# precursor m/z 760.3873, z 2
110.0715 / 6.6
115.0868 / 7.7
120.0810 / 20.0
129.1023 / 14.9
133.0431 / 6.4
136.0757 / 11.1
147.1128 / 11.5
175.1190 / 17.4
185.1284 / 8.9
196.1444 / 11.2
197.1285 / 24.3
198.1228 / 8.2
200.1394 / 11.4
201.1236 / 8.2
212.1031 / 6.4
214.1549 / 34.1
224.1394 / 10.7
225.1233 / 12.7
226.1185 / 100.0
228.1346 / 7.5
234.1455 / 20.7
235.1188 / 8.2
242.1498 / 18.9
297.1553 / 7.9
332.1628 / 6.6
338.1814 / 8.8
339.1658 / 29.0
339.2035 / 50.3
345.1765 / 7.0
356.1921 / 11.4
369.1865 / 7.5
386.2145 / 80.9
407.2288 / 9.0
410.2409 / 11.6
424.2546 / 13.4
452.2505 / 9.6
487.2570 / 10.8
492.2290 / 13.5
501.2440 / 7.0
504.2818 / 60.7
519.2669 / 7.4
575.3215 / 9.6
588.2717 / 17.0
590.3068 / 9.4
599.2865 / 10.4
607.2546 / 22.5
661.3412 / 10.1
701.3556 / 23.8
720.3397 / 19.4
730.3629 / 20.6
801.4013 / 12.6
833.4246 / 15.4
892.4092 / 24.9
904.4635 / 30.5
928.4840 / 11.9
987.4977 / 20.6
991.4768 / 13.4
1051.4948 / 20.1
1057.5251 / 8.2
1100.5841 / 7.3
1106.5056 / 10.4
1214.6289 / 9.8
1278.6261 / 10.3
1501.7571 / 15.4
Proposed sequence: QLNIM[+15.9949]ALIDEESK
Conf.: 0.99
Mods: oxidation on M5 | Formula: C64H110N16O24S | Calculated monoisotopic mass: 1518.7600 Da | Precursor mass error: +0.1 ppm | Observed mass: 1518.760 Da | Order taken from the database: Q1-L2
Fragment annotation:
- 147.1128: y1
- 234.1455: y2
- 492.2290: y4
- 607.2546: y5
- 720.3397: y6
- 833.4246: y7
- 904.4635: y8
- 1051.4948: y9
- 1278.6261: y11
- 242.1498: b2
- 356.1921: b3
- 129.1023: y1-18
- 345.1765: y3-18
- 987.4977: y9-64
- 1100.5841: y10-64
- 1214.6289: y11-64
- 224.1394: b2-18
- 225.1233: b2-17
- 338.1814: b3-18
- 339.1658: b3-17
- 452.2505: b4-17
- 599.2865: b5-17
- 214.1549: a2
- 332.1628: IM[+15.9949]A internal

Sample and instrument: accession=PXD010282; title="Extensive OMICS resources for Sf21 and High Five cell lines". Species listed for the study: Spodoptera frugiperda and Trichoplusia ni. Conditions of this sample: strain: Sf21; material: cells; extract: tryptic peptides, high pH reversed-phase prefractionated; method: MaxQuant Andromeda peak list, HCD FTMS. Proteins were digested with trypsin. Processing: isotope clusters collapsed and converted to charge 1; other peaks left as measured.